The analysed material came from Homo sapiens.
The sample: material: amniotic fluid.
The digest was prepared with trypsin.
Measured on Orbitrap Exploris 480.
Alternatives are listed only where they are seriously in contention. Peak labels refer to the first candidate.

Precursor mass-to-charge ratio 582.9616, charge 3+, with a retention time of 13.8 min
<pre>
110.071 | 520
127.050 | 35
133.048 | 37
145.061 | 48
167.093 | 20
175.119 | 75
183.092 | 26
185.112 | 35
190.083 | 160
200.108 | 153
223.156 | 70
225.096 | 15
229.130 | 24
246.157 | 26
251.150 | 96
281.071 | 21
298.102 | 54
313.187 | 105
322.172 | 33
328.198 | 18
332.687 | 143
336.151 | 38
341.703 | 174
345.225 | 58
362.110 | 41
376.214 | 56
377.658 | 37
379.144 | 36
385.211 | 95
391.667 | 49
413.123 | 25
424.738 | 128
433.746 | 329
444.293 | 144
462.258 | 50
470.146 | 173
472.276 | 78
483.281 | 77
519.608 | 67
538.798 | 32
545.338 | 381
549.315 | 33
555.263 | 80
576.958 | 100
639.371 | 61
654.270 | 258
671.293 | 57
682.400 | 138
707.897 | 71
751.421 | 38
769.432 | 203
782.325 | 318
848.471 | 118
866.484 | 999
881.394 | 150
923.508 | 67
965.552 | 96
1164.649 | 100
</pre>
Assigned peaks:
- y1 +R, 175.119
- y2 +A, 246.157
- y3 +V, 345.225
- y4 +V, 444.293
- y5 +T, 545.338
- y6 +H, 682.400
- y6++, 341.703
- y7 +S, 769.432
- y8 +P, 866.484
- y8++, 433.746
- y9 +V, 965.552
- y9++, 483.281
- y11 +AQ, 1164.649
- y12++ +L, 639.371
- y13++ +H, 707.897
- b3 +[+57.0215]-DC[+57.0215]H, 470.146
- b5 +LA, 654.270
- b6 +Q, 782.325
- b6++, 391.667
- b7 +V, 881.394
- y2-NH3, 229.130
- y3-NH3, 328.198
- y7-H2O, 751.421
- y7-H2O++, 376.214
- y8-H2O, 848.471
- y8-H2O++, 424.738
- y10-NH3++, 538.798
- a1, 145.061
- precursor-H2O+++, 576.958
- int HL-CO, 223.156
- int SH, 225.096
- int HL, 251.150
- int LAQ, 313.187
- imm. H, 110.071
Ranking:
  [+57.0215]-DC[+57.0215]HLAQVPSHTVVAR | 0.75
  D[+57.0215]C[+57.0215]HLAQVPSHTVVAR | 0.10
  DC[+57.0215]H[+57.0215]LAQVPSHTVVAR | 0.05
Localization is not certain.
Protein: Serotransferrin (TF, P02787); Location: 259-273; Taxon: Homo sapiens; Measured neutral mass: 1745.863 Da